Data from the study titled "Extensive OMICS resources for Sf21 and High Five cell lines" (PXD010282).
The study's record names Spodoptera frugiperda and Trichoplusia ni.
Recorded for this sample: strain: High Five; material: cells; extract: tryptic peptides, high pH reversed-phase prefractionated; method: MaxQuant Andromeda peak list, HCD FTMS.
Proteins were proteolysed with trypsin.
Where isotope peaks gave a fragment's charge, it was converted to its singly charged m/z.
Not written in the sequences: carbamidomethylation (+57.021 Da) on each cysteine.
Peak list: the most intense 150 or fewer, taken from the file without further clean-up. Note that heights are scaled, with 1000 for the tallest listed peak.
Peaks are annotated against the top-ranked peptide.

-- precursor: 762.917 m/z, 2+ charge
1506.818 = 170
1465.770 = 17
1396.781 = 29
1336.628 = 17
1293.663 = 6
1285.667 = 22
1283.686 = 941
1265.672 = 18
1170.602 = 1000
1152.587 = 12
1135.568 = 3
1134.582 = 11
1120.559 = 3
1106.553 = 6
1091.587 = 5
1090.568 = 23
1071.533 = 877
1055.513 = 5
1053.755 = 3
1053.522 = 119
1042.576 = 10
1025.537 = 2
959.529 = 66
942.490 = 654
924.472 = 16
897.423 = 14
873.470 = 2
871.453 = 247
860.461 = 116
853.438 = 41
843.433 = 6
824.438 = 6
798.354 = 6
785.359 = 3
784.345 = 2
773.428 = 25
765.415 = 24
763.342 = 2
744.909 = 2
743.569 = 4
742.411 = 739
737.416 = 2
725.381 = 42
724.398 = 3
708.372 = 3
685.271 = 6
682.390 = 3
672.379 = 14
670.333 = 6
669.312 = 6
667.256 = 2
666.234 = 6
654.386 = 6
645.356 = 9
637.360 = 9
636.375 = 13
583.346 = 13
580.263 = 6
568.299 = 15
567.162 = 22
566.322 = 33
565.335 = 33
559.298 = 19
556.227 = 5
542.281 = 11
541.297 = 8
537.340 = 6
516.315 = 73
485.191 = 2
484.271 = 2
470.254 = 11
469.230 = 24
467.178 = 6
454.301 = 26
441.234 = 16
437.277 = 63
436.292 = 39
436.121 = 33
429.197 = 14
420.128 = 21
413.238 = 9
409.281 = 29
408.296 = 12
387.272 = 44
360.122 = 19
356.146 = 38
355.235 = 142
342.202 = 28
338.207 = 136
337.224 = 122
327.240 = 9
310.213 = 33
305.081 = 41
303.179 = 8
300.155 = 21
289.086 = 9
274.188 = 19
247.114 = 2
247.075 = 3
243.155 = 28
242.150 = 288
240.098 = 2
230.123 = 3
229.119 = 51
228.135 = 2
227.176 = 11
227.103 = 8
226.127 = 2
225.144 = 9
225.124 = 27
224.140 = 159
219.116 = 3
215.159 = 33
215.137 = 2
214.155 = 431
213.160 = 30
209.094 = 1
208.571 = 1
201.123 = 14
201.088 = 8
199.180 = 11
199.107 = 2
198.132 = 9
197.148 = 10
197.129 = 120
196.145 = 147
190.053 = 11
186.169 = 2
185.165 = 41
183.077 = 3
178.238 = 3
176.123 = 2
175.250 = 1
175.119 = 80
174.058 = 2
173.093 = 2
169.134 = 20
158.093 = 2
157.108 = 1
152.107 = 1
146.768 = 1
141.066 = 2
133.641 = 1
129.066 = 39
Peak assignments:
m/z 175.119: y1 +R
m/z 274.188: y2 +V
m/z 387.272: y3 +I
m/z 516.315: y4 +E
m/z 645.356: y5 +E
m/z 742.411: y6 +P
m/z 871.453: y7 +E
m/z 942.490: y8 +A
m/z 1071.533: y9 +E
m/z 1170.602: y10 +V
m/z 1283.686: y11 +I
m/z 1396.781: y12 +I
m/z 242.150: b2 +QI
m/z 355.235: b3 +I
m/z 454.301: b4 +V
m/z 583.346: b5 +E
m/z 654.386: b6 +A
m/z 157.108: y1-H2O
m/z 158.093: y1-NH3
m/z 724.398: y6-H2O
m/z 725.381: y6-NH3
m/z 853.438: y7-H2O
m/z 924.472: y8-H2O
m/z 1053.522: y9-H2O
m/z 1152.587: y10-H2O
m/z 1265.672: y11-H2O
m/z 224.140: b2-H2O
m/z 225.124: b2-NH3
m/z 337.224: b3-H2O
m/z 338.207: b3-NH3
m/z 436.292: b4-H2O
m/z 437.277: b4-NH3
m/z 565.335: b5-H2O
m/z 566.322: b5-NH3
m/z 636.375: b6-H2O
m/z 637.360: b6-NH3
m/z 765.415: b7-H2O
m/z 1120.559: b10-H2O
m/z 214.155: a2
m/z 327.240: a3
m/z 173.093: internal EA-CO
m/z 183.077: internal EA-H2O
m/z 185.165: internal IV-CO
m/z 199.107: internal EP-CO
m/z 199.180: internal II-CO
m/z 201.088: internal EA
m/z 201.123: internal VE-CO
m/z 209.094: internal EP-H2O
m/z 213.160: internal IV
m/z 227.103: internal EP
m/z 227.176: internal II
m/z 229.119: internal VE
m/z 300.155: internal VEA
m/z 342.202: internal IVE
m/z 356.146: internal EPE
m/z 413.238: internal IVEA
m/z 429.197: internal VEAE
m/z 469.230: internal PEEI
m/z 485.191: internal EPEE
m/z 568.299: internal PEEIV
m/z 176.123: y1 iso1
m/z 186.169: internal IV-CO iso1
m/z 215.159: a2 iso1
m/z 225.144: b2-H2O iso1
m/z 226.127: b2-NH3 iso1
m/z 230.123: internal VE iso1
m/z 243.155: b2 iso1
Proposed peptide: QIIVEAEPEEIVR
Conf.: secure, 99%
Calculated monoisotopic mass: 1523.8195 Da | Bonds covered: 12 of 12 | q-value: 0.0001 | Source protein: Programmed cell death protein 4 (LOC113492296, A0A7E5VB81) | Neutral mass: 1523.819 Da | Residues whose order the peaks leave open: none